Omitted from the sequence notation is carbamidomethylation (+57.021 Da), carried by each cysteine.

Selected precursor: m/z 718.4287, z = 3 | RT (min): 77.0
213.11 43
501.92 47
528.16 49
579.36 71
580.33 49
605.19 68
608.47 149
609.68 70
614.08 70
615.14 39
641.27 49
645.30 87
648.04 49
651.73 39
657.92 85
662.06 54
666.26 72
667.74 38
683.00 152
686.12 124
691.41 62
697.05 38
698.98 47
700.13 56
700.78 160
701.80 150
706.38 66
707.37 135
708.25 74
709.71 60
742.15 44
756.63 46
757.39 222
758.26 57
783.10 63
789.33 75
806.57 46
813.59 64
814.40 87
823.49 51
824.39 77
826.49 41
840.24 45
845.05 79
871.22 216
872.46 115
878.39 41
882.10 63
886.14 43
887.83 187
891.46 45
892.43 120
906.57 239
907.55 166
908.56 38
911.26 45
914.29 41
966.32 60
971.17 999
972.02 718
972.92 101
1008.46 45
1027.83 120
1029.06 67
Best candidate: VLEADIVVVGVGGRPLTALFK (firm)
Molecular formula: C100H169N25O27
Theoretical neutral mass: 2152.2620 Da
Mass error: +1.1 ppm
Matched intensity: 39%
Bond coverage: 11 of 20
Measured neutral mass: 2152.264 Da
Explained peaks: 213.11: b2 | 528.16: b5 | 579.36: y5 | 608.47: y12^2+ | 641.27: b6 | 657.92: y13^2+ | 683.00: b14^2+ | 707.37: y14^2+ | 757.39: y15^2+ | 813.59: y16^2+ | 871.22: y17^2+ | 906.57: y18^2+ | 971.17: y19^2+ | 1027.83: y20^2+

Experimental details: The digest was prepared with trypsin. Peptides were fragmented with CID. MS2 resolution: low (0.5 m/z tolerance).